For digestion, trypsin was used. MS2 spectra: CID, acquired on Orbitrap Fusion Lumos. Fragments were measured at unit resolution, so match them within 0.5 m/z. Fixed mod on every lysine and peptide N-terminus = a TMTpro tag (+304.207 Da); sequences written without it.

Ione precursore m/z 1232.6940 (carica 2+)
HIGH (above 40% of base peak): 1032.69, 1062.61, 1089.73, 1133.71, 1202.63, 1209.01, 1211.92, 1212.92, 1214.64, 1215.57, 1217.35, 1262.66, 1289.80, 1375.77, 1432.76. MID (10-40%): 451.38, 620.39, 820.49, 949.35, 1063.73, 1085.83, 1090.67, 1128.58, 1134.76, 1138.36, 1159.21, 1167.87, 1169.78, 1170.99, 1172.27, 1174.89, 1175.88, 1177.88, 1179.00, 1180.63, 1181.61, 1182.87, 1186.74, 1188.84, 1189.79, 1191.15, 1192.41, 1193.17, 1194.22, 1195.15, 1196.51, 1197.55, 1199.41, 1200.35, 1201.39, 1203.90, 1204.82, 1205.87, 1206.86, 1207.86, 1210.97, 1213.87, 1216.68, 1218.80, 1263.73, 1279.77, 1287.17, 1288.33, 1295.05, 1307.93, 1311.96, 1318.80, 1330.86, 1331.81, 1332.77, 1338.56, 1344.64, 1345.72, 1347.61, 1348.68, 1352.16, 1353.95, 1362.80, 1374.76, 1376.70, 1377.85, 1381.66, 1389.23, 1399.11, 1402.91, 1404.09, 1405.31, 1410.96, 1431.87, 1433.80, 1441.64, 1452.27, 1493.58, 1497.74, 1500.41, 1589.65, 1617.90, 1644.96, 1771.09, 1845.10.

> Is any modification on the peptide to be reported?
No, there is none to report.

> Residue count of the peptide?
It contains 17 residues.

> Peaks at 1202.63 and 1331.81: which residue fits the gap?
Measured gap 129.18 versus residue mass 129.04: a match to glutamate (E).

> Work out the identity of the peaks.
451.38: y1
620.39: b3
820.49: b5
1032.69: y6
1062.61: b7
1063.73: b7 13C
1089.73: y7
1090.67: y7 13C
1133.71: b8
1134.76: b8 13C
1202.63: y8
1262.66: b9
1263.73: b9 13C
1331.81: y9
1332.77: y9 13C
1375.77: b10
1376.70: b10 13C
1402.91: y10
1404.09: y10 13C
1432.76: b11
1433.80: b11 13C
1644.96: y12
1845.10: y14

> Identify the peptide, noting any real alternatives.
EADTVELAELGPLLEEK (probable, 90%)

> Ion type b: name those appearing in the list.
b3, b5, b7, b8, b9, b10 and b11.

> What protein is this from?
Adiponectin receptor protein 1 (ADIPOR1, Q96A54), residues 21 to 37.